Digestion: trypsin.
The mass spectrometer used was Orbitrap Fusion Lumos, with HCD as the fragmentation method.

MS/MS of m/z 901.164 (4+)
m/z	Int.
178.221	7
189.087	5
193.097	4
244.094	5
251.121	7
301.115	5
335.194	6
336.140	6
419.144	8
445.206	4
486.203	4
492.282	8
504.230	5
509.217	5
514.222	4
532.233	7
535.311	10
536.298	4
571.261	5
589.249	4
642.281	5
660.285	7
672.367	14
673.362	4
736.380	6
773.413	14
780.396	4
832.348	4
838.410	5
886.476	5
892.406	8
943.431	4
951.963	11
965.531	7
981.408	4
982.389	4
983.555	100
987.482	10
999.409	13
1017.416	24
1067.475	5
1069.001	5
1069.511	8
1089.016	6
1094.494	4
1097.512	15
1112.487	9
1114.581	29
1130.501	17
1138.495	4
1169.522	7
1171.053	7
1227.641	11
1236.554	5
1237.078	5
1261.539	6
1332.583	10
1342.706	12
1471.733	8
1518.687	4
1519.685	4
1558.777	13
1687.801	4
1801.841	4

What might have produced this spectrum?
TSDDLGAGDQGIMFGYATNESEDLMPLTHSLSTK (secure)

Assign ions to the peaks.
983.56  y9
1114.58  y10
1017.42  b11
1130.50  b12
1097.51  y20^2+
773.41  y7
672.37  y6
1558.78  y14
999.41  b11-H2O
1342.71  y12
951.96  y17^2+
987.48  y18^2+
535.31  y5
1112.49  b12-H2O
492.28  y9^2+
1471.73  y13
419.14  b4
1069.51  y19^2+ 13C
660.29  b7
965.53  y9-H2O
532.23  b5
1171.05  y21^2+
336.14  int MFG
1261.54  b13
1089.02  y20-NH3^2+
335.19  y3
736.38  y13^2+
244.09  int DQ
504.23  a5
301.12  int GDQ
642.28  b7-H2O
189.09  b2
1069.00  y19^2+
832.35  b9
1687.80  y15
589.25  b6
514.22  b5-H2O
1801.84  y16